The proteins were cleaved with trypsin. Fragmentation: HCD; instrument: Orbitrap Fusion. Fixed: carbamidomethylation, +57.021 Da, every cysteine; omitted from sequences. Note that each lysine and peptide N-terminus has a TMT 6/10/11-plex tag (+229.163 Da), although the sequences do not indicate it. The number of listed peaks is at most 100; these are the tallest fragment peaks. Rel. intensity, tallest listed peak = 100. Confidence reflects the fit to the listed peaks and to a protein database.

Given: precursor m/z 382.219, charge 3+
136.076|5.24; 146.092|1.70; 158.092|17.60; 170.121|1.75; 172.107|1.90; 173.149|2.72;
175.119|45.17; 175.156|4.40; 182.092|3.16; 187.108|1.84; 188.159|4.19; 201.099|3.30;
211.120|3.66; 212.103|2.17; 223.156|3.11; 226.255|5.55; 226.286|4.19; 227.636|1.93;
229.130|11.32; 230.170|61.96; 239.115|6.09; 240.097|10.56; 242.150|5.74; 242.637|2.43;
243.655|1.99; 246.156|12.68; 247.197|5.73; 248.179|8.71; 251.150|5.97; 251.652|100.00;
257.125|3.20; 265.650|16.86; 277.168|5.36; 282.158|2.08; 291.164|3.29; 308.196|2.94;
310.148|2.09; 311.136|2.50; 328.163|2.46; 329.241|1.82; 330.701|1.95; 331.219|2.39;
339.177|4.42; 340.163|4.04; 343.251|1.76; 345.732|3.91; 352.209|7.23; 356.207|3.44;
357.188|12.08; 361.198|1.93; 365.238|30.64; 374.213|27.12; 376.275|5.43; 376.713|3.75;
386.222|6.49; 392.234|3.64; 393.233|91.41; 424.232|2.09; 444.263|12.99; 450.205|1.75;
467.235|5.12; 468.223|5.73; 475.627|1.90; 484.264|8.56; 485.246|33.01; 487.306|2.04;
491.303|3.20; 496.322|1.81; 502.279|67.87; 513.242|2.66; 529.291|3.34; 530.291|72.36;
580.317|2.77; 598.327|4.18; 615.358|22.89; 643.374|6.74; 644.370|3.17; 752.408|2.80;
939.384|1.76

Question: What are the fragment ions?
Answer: y1 (175.119), y2 (246.156), y3 (374.213), y4 (502.279), y5 (615.358), y6 (752.408), y6(2+) (376.713), b1 (393.233), b2 (530.291), b2(2+) (265.650), b3 (643.374), b4(2+) (386.222), y1-NH3 (158.092), y2-NH3 (229.130), y3-NH3 (357.188), y4-H2O (484.264), y4-NH3 (485.246), y5-NH3 (598.327), a1 (365.238), HL-CO internal (223.156), LQ internal (242.150), HL internal (251.150), QQ internal (257.125), QQA internal (328.163), Imm-Y (136.076), intact tag (230.170)

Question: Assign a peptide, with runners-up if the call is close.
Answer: {"YHLQQAR": "near certain"}

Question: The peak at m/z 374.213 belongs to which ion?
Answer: Assignment for m/z 374.213: y3, i.e. the last 3 residues (QAR), charge 1+.

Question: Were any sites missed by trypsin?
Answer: Missed sites: 0.

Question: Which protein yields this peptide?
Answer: Transcription factor E3 (TFE3, P19532), residues 189 to 195.